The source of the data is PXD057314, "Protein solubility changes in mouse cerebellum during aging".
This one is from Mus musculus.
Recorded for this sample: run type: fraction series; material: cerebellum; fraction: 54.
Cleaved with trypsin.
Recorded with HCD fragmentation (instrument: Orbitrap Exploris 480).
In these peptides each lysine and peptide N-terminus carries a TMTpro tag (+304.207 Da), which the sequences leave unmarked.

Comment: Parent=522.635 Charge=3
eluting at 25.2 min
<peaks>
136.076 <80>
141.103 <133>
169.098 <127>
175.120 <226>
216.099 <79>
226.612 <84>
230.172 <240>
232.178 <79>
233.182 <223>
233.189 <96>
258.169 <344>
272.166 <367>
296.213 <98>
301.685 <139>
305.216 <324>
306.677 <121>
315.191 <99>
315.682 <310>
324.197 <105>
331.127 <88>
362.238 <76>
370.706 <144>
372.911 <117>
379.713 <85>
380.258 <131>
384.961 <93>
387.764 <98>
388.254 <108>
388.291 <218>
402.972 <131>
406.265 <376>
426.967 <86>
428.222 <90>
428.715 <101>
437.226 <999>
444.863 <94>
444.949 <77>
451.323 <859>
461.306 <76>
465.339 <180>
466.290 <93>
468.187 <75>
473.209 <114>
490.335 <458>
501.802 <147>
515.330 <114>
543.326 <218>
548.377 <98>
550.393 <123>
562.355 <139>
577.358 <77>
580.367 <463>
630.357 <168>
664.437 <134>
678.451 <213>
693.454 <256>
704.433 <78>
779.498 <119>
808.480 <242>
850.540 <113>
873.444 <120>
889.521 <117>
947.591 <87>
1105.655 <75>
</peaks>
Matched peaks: 216.099 (int(SQ)); 272.166 (b2²⁺); 305.216 (cleaved tag); 306.677 (b3-H2O²⁺); 315.682 (b3²⁺); 331.127 (int(SQD)); 370.706 (b4-H2O²⁺); 379.713 (b4²⁺); 406.265 (b1); 428.222 (b5-H2O²⁺); 428.715 (b5-NH3²⁺); 437.226 (b5²⁺); 451.323 (y1); 468.187 (int(HSQD)); 515.330 (a2); 543.326 (b2); 562.355 (y2-H2O); 580.367 (y2); 630.357 (b3); 693.454 (y3); 808.480 (y4); 873.444 (b5)
Rank 1: THSQDIEK - very strong
Chemical formula: C55[13C]14H114N14[15N]4O22 | Explained intensity: 51% | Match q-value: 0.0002 | Residues whose order the peaks leave open: none